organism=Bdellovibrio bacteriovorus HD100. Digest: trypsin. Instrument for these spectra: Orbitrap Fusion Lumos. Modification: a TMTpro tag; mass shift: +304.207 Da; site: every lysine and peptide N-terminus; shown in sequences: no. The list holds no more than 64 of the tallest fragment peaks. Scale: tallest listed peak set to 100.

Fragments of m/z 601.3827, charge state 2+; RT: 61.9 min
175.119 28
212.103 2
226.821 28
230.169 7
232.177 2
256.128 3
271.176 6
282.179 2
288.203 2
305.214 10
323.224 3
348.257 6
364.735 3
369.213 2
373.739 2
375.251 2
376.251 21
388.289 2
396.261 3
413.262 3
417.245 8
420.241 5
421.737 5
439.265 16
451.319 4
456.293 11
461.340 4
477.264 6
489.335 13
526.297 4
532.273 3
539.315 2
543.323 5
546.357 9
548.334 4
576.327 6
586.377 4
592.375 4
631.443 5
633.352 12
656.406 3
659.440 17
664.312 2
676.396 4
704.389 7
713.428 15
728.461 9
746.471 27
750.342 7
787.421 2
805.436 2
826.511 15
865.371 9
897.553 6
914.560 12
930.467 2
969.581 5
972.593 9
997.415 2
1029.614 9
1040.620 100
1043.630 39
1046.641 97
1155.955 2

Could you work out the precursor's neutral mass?
1200.751 Da, which is the difference m/z − 1.00728 multiplied by 2.

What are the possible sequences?
AIGLSPAIR
Confidence: 0.99
Other candidates: none close

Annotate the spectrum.
- 175.119: y1 +R
- 288.203: y2 +I
- 456.293: y4 +PA
- 543.323: y5 +S
- 656.406: y6 +L
- 713.428: y7 +G
- 826.511: y8 +I
- 376.251: b1 +A
- 489.335: b2 +I
- 546.357: b3 +G
- 659.440: b4 +L
- 746.471: b5 +S
- 914.560: b7 +PA
- 271.176: y2-NH3
- 439.265: y4-NH3
- 526.297: y5-NH3
- 728.461: b5-H2O
- 348.257: a1
- 461.340: a2
- 631.443: a4
- 592.375: precursor-H2O 2+
- 256.128: SPA internal
- 282.179: PAI internal
- 369.213: LSPA internal
- 305.214: cleaved tag
Likely also present: DGVGATMDSMDLER/3 at m/z 600.95, with y3 417.245, b2 477.264, y4 532.273, b3 576.327, b4 633.352, b5 704.389, y6 750.342, b6 805.436, y7 865.371